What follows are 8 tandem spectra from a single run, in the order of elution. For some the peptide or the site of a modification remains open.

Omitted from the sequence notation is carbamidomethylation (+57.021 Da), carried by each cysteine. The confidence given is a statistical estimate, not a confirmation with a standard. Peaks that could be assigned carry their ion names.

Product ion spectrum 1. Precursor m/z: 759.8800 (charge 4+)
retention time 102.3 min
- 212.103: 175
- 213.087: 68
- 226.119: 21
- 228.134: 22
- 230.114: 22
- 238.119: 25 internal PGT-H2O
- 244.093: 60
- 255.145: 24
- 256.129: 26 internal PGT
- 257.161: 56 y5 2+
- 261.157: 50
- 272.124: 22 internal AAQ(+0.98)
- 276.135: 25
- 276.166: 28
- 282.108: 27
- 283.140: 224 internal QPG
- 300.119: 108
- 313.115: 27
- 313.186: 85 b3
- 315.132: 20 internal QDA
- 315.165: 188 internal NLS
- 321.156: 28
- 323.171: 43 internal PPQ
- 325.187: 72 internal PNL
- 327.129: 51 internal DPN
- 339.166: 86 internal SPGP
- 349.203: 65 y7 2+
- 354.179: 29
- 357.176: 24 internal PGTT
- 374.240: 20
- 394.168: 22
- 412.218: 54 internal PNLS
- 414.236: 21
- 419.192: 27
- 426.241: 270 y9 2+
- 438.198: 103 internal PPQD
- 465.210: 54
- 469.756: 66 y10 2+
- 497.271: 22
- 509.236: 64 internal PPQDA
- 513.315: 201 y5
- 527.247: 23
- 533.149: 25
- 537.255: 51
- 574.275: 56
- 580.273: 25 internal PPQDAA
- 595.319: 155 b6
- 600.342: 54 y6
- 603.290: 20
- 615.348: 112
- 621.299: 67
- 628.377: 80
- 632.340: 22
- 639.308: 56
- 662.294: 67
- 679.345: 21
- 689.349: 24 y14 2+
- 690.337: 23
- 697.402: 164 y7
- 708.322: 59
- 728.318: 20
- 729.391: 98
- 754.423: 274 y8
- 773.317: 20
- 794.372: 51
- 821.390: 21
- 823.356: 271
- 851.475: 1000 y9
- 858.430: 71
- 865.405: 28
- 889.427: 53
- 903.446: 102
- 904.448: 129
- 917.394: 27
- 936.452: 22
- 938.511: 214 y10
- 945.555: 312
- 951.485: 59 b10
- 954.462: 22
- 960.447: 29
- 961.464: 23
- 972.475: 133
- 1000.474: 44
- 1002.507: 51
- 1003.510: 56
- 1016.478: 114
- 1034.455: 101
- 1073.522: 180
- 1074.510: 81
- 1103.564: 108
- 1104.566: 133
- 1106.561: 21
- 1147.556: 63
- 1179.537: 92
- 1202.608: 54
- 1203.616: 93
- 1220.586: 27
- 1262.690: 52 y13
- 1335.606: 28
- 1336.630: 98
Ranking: {"ALQPGQPGTTPPQDAAQ(+0.98)DPNLSPGPSPAVAR": "less likely", "ALQPGQPGTTPPQ(+0.98)DAAQDPNLSPGPSPAVAR": "less likely", "ALQPGQPGTTPPQDAAQDPN(+0.98)LSPGPSPAVAR": "less likely", "ALQPGQPGTTPPQDAAQDPNLSPGPSPAVAR picked at isotope +1": "less likely"}
From protein: 11-beta-hydroxysteroid dehydrogenase type 2 (HSD11B2, P80365)

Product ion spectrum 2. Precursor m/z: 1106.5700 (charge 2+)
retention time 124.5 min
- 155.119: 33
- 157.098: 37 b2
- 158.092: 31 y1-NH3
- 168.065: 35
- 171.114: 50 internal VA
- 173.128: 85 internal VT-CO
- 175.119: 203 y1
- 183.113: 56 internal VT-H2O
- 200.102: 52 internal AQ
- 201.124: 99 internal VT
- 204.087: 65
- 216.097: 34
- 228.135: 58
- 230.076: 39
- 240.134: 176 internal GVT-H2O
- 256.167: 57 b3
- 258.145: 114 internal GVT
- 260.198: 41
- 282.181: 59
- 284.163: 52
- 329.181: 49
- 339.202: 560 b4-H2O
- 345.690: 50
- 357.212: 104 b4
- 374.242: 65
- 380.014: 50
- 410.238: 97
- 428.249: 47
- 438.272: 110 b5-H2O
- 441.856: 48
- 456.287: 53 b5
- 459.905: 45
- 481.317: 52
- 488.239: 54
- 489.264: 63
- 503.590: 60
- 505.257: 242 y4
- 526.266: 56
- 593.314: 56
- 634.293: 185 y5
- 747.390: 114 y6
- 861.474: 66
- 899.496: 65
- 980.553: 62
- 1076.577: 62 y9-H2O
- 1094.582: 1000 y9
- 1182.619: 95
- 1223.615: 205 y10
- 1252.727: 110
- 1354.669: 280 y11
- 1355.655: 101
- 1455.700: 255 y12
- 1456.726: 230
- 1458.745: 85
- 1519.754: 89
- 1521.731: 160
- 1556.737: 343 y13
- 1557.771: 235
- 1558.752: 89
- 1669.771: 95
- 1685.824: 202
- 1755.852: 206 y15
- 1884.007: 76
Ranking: {"VGVTVAQTTMEPHLLEACVR picked at isotope +1": "highly likely"}
Modifications: only the fixed ones
Molecular formula: C94H159N27O30S2
From protein: Glutamine--tRNA ligase (QARS1, P47897)
Residues whose order the peaks leave open: V1-G2, A6-Q7, P12-L14, A17-V19

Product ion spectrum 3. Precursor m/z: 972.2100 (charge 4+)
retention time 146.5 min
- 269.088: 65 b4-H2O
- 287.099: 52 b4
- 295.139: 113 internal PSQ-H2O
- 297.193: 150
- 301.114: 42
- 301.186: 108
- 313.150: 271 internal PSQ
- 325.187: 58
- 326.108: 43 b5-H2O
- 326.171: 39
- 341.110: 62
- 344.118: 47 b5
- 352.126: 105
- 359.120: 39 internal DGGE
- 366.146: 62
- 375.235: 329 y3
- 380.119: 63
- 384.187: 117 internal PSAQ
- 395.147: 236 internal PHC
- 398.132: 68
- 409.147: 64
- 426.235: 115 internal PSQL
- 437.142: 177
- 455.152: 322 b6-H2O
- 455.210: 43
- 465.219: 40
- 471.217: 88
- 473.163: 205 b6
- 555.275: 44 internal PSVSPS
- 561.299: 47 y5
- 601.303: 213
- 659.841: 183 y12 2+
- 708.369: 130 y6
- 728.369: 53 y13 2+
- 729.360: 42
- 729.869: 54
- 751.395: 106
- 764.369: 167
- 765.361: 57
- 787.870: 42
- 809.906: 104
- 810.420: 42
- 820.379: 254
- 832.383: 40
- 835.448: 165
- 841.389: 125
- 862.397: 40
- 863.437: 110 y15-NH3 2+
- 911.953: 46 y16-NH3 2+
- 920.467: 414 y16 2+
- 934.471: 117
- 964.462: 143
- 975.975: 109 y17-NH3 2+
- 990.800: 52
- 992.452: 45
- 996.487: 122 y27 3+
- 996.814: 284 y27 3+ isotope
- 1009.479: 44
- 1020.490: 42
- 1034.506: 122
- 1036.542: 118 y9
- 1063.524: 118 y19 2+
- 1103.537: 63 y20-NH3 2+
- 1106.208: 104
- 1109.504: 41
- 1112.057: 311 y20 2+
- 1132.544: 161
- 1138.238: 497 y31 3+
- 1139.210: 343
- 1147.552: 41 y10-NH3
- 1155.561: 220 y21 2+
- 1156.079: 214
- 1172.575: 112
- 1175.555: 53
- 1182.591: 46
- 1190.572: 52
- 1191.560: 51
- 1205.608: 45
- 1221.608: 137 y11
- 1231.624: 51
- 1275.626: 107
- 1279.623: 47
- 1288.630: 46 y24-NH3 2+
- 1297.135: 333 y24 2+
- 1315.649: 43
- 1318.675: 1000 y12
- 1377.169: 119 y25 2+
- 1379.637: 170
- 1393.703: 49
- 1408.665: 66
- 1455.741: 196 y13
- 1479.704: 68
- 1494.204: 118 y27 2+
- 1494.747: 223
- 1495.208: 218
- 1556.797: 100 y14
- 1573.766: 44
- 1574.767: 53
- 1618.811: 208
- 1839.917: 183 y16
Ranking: {"GGDGGEPSQLPHCPSVSPSAQPWTHPGQSQLFADLSR picked at isotope +1": "highly likely"}
Modifications: only the fixed ones
Molecular formula: C167H250N50O56S
From protein: Amine oxidase [copper-containing] 3 (AOC3, Q16853)
Residues whose order the peaks leave open: G1-G4, P7-L10, P11-H12, P14-V16, S19-Q21, P22-W23, G27-Q28, S29-L31, A33-D34, L35-R37

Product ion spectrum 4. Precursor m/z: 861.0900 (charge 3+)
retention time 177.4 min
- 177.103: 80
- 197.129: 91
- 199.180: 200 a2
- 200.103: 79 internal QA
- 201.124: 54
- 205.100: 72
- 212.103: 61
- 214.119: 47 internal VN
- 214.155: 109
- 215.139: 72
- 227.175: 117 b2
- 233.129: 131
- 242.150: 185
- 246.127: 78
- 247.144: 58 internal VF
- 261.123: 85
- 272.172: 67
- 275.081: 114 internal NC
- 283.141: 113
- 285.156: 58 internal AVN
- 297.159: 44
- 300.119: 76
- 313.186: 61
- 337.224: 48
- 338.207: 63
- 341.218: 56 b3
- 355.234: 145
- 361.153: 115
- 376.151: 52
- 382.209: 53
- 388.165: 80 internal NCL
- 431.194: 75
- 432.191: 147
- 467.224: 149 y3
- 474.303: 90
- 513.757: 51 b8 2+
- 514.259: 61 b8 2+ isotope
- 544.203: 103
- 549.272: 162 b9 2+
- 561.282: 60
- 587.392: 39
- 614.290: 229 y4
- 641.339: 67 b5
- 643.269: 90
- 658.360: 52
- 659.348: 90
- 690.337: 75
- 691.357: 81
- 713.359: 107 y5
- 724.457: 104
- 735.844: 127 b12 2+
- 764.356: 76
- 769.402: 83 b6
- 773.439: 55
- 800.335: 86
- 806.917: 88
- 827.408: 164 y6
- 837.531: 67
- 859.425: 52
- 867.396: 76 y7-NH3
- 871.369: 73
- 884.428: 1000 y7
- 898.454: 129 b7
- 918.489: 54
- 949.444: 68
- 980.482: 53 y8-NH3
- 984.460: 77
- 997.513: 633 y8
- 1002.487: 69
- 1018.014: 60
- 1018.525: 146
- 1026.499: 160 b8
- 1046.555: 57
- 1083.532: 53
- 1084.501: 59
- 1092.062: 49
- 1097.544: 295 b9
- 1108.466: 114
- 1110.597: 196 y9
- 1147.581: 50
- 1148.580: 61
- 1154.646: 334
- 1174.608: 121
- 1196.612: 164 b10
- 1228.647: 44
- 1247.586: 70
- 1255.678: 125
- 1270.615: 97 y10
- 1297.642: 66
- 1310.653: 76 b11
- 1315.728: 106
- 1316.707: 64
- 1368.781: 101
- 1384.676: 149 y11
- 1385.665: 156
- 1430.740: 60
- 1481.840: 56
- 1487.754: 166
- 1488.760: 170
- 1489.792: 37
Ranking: {"LINYHQEQAVNCLLGNVFYER picked at isotope +1": "highly likely"}
Modifications: only the fixed ones
Molecular formula: C115H174N32O34S
From protein: Glycogen debranching enzyme (AGL, P35573)
Residues whose order the peaks leave open: Y4-H5, Y19-R21

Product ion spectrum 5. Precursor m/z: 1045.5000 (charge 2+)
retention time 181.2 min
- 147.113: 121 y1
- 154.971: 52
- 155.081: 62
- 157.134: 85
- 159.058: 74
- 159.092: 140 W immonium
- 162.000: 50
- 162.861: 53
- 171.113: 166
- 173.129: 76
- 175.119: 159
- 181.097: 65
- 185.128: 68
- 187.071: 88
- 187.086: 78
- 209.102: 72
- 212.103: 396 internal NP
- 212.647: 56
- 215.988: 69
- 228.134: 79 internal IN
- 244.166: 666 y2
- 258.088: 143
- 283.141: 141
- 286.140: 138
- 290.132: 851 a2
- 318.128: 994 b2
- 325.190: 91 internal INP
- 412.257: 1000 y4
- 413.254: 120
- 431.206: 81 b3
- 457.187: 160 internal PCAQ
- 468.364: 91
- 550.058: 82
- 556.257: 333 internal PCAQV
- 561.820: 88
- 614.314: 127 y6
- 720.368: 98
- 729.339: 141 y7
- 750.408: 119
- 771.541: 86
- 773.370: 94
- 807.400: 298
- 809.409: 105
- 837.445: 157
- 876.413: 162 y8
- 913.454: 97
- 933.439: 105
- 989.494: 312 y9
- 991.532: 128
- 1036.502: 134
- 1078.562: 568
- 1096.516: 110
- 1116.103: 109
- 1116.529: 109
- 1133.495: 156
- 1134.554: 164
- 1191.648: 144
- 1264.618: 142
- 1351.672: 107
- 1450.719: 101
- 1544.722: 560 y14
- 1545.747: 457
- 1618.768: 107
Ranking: {"MWINPCAQVIFDSDPAPK picked at isotope +1": "highly likely"}
Modifications: only the fixed ones
Molecular formula: C94H141N23O27S2
From protein: RNA polymerase II-associated factor 1 homolog (PAF1, Q8N7H5)
Residues whose order the peaks leave open: M1-W2, P5-V9, S13-D14, P15-A16

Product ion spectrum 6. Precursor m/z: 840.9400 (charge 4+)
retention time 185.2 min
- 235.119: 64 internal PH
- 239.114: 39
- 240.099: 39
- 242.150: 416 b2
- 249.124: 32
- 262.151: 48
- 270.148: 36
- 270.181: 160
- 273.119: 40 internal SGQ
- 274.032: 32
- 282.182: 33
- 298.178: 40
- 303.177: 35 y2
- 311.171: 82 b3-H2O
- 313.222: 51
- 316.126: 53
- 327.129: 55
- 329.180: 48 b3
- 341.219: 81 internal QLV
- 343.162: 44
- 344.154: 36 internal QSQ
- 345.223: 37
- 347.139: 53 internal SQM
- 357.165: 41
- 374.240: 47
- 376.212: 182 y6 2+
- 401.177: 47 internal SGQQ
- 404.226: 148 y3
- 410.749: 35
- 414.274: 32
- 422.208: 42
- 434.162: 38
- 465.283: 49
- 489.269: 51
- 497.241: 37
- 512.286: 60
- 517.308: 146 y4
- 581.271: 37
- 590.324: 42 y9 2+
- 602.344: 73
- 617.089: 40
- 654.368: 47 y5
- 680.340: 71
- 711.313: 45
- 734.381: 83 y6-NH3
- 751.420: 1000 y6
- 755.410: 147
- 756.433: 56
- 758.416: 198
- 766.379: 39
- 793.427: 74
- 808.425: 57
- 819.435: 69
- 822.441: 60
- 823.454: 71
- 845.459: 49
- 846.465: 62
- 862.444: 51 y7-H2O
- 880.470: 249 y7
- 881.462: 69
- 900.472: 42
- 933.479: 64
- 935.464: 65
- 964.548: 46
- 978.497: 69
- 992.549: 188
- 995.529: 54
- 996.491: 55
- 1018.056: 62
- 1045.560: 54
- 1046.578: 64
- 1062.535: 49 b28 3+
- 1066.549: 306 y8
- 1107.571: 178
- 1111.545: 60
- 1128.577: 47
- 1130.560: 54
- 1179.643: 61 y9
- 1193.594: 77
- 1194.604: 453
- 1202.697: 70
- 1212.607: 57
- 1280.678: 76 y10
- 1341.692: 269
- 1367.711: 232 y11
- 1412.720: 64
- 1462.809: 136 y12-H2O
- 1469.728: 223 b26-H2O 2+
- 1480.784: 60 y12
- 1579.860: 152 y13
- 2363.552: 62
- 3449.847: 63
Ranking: {"LQSQMSGQQLVEQSHVVLSTLWEPHITQR picked at isotope +1": "highly likely"}
Modifications: none
Molecular formula: C146H235N43O46S
From protein: Bifunctional coenzyme A synthase (COASY, Q13057)
Residues whose order the peaks leave open: L1-Q2, Q4-V16

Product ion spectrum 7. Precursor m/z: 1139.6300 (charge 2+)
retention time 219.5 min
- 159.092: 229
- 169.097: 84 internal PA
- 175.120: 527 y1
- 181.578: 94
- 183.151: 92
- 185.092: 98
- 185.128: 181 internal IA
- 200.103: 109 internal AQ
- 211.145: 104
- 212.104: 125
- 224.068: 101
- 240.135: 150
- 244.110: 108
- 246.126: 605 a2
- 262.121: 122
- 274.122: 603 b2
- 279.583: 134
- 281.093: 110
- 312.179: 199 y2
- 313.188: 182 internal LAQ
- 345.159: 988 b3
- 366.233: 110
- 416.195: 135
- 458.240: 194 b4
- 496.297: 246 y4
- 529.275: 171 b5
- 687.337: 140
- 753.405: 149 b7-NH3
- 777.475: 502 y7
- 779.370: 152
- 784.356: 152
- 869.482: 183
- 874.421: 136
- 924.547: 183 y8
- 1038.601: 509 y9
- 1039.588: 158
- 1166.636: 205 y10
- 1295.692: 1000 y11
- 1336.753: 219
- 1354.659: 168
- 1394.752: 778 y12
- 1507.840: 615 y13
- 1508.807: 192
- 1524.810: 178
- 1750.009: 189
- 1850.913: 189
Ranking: {"CIALAQLLVEQNFPAIAIHR picked at isotope +1": "highly likely"}
Modifications: only the fixed ones
Molecular formula: C103H169N29O27S
From protein: Spliceosome RNA helicase DDX39B (DDX39B, Q13838)
Residues whose order the peaks leave open: C1-I2, Q6-L7, P14-I16, A17-I18

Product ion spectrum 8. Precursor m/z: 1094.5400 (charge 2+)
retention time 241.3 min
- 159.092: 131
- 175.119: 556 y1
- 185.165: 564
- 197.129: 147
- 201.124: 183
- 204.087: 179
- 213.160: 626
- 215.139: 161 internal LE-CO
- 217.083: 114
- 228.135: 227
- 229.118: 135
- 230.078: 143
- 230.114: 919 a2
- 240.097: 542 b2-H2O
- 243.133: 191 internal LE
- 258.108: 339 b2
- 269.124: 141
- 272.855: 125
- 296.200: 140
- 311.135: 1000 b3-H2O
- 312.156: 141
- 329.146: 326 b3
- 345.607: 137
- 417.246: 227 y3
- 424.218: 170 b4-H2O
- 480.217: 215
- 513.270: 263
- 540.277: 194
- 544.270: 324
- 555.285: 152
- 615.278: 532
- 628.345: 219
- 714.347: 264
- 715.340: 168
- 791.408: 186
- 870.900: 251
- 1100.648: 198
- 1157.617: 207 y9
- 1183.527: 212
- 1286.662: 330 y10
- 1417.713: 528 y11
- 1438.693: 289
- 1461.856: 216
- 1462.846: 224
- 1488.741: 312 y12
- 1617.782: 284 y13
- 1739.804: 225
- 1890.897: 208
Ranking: {"EQALQEAMEQLEQLELER picked at isotope +1": "highly likely"}
Modifications: none
Molecular formula: C91H151N25O35S
From protein: Switch-associated protein 70 (SWAP70, Q9UH65)
Residues whose order the peaks leave open: E1-Q2, L4-Q5, Q10-E15, L16-E17

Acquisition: Species sampled: Homo sapiens. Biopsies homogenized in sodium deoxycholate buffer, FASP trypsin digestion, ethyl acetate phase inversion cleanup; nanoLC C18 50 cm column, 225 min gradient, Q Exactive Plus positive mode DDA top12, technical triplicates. The digestion used trypsin. Fragmentation | HCD.